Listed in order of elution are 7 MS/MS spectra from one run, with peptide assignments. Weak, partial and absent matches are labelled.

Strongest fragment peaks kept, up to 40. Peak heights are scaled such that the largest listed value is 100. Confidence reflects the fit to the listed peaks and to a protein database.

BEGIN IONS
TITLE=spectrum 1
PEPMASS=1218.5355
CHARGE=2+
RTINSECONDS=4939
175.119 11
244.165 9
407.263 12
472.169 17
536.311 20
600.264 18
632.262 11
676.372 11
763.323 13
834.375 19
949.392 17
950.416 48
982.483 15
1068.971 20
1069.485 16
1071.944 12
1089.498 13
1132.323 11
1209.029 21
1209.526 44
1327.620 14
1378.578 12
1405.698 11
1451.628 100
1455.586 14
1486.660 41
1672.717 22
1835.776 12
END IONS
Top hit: SPDGDKYADC(+57.02)TEDEGMKELFK via the M+1 peak (0.90)
Ion assignments: 1209.526 (p-NH3++), 1486.660 (y12), 1672.717 (y14), 1209.029 (p-H2O++), 536.311 (y4), 834.375 (b8), 600.264 (b6), 949.392 (b9), 472.169 (b5), 763.323 (b7), 1835.776 (y15), 407.263 (y3)

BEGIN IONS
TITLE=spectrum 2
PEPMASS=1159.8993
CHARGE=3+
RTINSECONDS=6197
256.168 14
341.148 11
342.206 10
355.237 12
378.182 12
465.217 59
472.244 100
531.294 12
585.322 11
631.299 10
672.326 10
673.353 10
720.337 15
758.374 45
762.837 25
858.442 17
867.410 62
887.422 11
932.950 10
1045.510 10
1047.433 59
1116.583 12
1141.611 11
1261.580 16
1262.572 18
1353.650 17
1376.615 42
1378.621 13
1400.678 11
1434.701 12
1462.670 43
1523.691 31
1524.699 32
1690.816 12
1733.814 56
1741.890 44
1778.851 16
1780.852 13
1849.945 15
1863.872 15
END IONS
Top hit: LVESGADVNVKDTNGIEPLFDTIC(+57.02)EGHVSC(+57.02)AK via the M+3 peak (0.80); alternatively LVESGADVNVKDTN(+0.98)GIEPLFDTIC(+57.02)EGHVSC(+57.02)AK via the M+2 peak (0.05)
The 1 Da shift has two readings: isotope or deamidation.
Ion assignments, assuming the first: 867.410 (y15++), 1047.433 (y9), 465.217 (y4), 1733.814 (y15), 758.374 (y7), 1741.890 (b17), 1376.615 (y12), 1524.699 (y13 M+1), 1523.691 (y13), 1262.572 (y11 M+1), 1261.580 (y11), 378.182 (y3), 887.422 (y8), 672.326 (b7), 631.299 (y11++), 342.206 (b3)

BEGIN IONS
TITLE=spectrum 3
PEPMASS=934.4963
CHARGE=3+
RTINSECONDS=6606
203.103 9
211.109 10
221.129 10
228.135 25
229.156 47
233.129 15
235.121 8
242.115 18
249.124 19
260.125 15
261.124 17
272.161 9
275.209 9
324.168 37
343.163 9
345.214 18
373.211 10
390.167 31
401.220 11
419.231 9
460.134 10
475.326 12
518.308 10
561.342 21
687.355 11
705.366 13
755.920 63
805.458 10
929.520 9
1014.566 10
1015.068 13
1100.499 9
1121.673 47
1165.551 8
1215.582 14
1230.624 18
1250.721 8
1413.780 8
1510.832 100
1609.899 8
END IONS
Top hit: INDDDSLGITFVPYEPGEHLISIKK via the M+1 peak (0.90)
Ion assignments: 1510.832 (y13), 755.920 (y13++), 1121.673 (y10), 390.167 (internal PYE), 228.135 (b2), 561.342 (y10++), 249.124 (internal TF), 261.124 (internal PY), 233.129 (internal PY-CO), 1015.068 (y18++ M+1), 475.326 (y4), 805.458 (y14++), 460.134 (internal NDDD), 1014.566 (y18++), 211.109 (b2-NH3), 221.129 (internal TF-CO), 272.161 (internal GIT), 275.209 (y2), 419.231 (internal GITF), 929.520 (y16++), 343.163 (b3), 1609.899 (y14), 1250.721 (y11), 1413.780 (y12)

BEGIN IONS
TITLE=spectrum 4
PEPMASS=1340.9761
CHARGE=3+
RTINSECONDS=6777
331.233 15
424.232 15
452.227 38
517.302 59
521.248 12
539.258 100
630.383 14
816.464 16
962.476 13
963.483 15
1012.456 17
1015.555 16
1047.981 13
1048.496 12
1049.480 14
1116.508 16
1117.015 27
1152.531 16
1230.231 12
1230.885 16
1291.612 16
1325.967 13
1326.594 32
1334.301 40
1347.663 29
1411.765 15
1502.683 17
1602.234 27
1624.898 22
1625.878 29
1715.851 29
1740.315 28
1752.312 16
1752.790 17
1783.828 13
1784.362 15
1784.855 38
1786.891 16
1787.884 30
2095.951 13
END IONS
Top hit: GGLSHSPQMEVSDREGENLAHAGSC(+57.02)PEAVAQWIGELAK via the M+3 peak (0.90)
Ion assignments: 539.258 (b6), 517.302 (y5), 1334.301 (p-NH3+++), 452.227 (b5), 1787.884 (y17 M+1), 1715.851 (y16), 1740.315 (y32++), 1117.015 (b21++ M+1), 1012.456 (b19++), 1015.555 (y9), 816.464 (y7), 1116.508 (b21++), 1786.891 (y17), 1411.765 (y13), 331.233 (y3), 424.232 (a5), 630.383 (y6), 962.476 (y18++), 1047.981 (b20++), 1783.828 (y33++), 521.248 (b6-H2O)

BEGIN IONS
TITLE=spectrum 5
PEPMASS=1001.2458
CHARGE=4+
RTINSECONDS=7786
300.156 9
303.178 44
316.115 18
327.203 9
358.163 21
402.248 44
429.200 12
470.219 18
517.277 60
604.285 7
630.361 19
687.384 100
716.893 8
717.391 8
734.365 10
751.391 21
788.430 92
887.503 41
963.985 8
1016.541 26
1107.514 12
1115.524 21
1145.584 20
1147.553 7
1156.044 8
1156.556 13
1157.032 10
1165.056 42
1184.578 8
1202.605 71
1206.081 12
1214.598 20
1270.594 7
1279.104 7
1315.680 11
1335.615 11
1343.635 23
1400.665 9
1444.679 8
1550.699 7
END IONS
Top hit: QGHFPLAPKPPYVC(+57.02)GFEC(+57.02)SGVVEELGEEVTGIDVGAR via the M+1 peak (0.99)
Ion assignments: 687.384 (y7), 788.430 (y8), 1202.605 (y12), 517.277 (y5), 402.248 (y4), 303.178 (y3), 1165.056 (b21++), 887.503 (y9), 1016.541 (y10), 1343.635 (b24++), 751.391 (b7), 1115.524 (b20++), 358.163 (internal VEE), 1214.598 (b22++), 1145.584 (y11), 630.361 (y6), 316.115 (internal GEE), 470.219 (b4), 1156.556 (b21-NH3++), 429.200 (internal EELG), 1206.081 (b22-NH3++), 1315.680 (y13), 734.365 (b7-NH3), 300.156 (internal ELG), 717.391 (b13++ M+1), 1156.044 (b21-H2O++), 716.893 (b13++), 1270.594 (b23-NH3++), 1279.104 (b23++)

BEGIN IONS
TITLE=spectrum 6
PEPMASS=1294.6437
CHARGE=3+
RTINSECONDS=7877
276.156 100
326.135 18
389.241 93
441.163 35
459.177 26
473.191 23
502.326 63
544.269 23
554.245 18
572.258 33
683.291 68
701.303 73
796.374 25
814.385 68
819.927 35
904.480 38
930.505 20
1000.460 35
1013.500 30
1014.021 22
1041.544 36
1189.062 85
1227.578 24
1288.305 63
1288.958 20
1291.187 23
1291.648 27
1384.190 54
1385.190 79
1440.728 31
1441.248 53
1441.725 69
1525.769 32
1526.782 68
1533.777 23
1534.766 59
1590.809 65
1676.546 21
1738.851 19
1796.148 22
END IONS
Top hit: EVDDLELWIADKEQVAGSQDIGQDLAHC(+57.02)ELLIEK via the M+2 peak (0.90)
Ion assignments: 276.156 (y2), 389.241 (y3), 701.303 (b6), 1526.782 (y13 M+1), 814.385 (b7), 683.291 (b6-H2O), 1288.305 (p-NH3+++), 502.326 (y4), 1384.190 (y25++), 904.480 (y7), 1041.544 (y8), 819.927 (y14++), 1000.460 (b8), 441.163 (b4-H2O), 572.258 (b5), 1525.769 (y13), 1440.728 (y26++), 1013.500 (y18++), 459.177 (b4), 796.374 (b7-H2O), 473.191 (internal DDLE), 1533.777 (y27++), 326.135 (b3-H2O), 554.245 (b5-H2O)

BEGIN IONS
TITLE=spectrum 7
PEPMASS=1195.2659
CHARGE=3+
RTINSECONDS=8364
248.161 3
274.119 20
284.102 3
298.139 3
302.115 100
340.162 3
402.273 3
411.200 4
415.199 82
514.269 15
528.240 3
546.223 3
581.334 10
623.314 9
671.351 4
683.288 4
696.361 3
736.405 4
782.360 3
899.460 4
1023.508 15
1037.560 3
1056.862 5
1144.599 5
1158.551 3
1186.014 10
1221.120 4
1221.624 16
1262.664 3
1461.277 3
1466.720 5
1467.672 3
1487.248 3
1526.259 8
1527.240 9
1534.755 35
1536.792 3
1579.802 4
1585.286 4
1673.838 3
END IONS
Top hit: DWIVPADFDHVGAEVTHLINEADVNKDGYLTK via the M+2 peak (0.90)
Ion assignments: 302.115 (b2), 415.199 (b3), 1534.755 (y28++), 274.119 (a2), 514.269 (b4), 581.334 (y5), 1526.259 (y28-NH3++), 1466.720 (y13), 1579.802 (y14), 284.102 (b2-H2O), 546.223 (internal PADFD), 248.161 (y2), 696.361 (y6), 1037.560 (y9)

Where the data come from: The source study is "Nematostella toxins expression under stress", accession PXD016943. Taxonomy: Nematostella vectensis. The study asks how abiotic stress affects venom (toxin) production in the sea anemone Nematostella vectensis from populations along a latitudinal cline. For proteomics, female polyps from a Massachusetts and a North Carolina population were exposed to a combined stress (heat, salinity, UV) or kept at control conditions, and their proteomes were compared by label-free quantification, with control and stress samples run in pairs and technical triplicates. Experimental condition: material: whole polyps (3 females pooled); strain: North Carolina population; treatment: control (20 °C, normal conditions). Digestion enzyme: trypsin. For these measurements the instrument was Q Exactive and fragmentation was done by HCD.